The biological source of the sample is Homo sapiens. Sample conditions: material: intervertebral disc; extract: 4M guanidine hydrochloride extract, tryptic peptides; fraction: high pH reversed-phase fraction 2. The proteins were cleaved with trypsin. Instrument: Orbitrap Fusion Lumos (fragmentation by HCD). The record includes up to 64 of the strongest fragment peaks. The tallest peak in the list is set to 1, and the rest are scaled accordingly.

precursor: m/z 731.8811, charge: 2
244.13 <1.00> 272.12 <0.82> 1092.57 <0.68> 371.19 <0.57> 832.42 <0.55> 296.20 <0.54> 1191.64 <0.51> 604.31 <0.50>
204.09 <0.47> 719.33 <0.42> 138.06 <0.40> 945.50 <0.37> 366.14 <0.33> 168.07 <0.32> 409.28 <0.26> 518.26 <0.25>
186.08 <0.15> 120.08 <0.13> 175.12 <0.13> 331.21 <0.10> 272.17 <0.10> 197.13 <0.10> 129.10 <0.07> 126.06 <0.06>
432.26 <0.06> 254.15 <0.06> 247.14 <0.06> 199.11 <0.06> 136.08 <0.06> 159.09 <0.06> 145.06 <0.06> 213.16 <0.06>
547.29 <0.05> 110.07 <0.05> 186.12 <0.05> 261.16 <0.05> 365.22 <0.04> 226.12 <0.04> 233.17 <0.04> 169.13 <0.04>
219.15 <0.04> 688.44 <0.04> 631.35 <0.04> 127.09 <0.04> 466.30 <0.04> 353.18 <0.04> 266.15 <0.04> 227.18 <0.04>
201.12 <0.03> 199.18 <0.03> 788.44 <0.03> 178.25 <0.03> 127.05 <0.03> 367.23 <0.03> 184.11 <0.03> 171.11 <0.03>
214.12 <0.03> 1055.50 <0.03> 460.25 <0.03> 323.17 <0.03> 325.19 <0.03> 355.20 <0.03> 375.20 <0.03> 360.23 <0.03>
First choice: (cam)-DVVFLLDGSEGVR (60%) or D(cam)VVFLLDGSEGVR (10%) or something else (30%)
Matched peaks for the first candidate: imm. F (120.08); a1+ (145.06); y1+ (175.12); int(LL-CO) (199.18); int(VF-CO) (219.15); int(LL) (227.18); int(FL-CO) (233.17); a2+ (244.13); int(VF) (247.14); int(FL) (261.16); b2+ (272.12); y3+ (331.21); b3-H2O+ (353.18); int(VFL) (360.23); b3+ (371.19); y4+ (460.25); b4+ (518.26); y5+ (547.29); y6+ (604.31); b5+ (631.35); y7+ (719.33); y8+ (832.42); y9+ (945.50); y10+ (1092.57); y11+ (1191.64)